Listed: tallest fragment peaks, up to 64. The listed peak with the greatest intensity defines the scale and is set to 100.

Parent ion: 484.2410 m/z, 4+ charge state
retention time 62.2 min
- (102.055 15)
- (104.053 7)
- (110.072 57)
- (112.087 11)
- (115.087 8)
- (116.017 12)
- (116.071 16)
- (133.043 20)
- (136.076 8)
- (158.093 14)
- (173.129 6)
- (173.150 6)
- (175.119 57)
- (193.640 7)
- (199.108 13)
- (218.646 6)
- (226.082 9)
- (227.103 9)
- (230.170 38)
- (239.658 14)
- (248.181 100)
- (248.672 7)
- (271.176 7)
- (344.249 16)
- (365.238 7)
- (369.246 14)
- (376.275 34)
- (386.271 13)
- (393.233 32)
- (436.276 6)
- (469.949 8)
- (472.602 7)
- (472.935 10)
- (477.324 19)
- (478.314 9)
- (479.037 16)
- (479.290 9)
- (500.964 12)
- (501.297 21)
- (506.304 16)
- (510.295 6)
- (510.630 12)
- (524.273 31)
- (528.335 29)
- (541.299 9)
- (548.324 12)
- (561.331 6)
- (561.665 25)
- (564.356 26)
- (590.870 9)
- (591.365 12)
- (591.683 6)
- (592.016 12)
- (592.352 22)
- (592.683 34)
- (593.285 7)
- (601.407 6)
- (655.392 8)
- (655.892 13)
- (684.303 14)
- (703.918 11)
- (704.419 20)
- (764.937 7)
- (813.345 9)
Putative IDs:
1. [TMT6plex]-YMC[Carbamidomethyl]ENQDSISTK[TMT6plex] (confident)
Precursor mass error: +1.1 ppm | Share of listed intensity explained: 25% | Bond coverage: 7 of 11 | Species: Canis lupus
Peak identities:
376.275 y1
477.324 y2
564.356 y3
393.233 b1
524.273 b2
684.303 b3
813.345 b4
365.238 a1
102.055 immonium E
104.053 immonium M
133.043 immonium C(cam)
136.076 immonium Y
230.170 intact tag

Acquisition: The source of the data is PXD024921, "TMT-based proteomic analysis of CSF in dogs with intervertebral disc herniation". Taxon: Canis lupus familiaris. CSF proteins (35 µg) reduced, alkylated, acetone-precipitated, trypsin-digested, TMT 10-plex labelled with pooled internal standard (131); nano-LC on 50 cm PepMap C18, 120 min gradient, Q Exactive Plus positive DDA Top8. Recorded for this sample: material: cerebrospinal fluid; multiplexed groups: intervertebral disc herniation and healthy control, with pooled internal standard. Digestion of the proteins employed trypsin. The data come from Q Exactive Plus.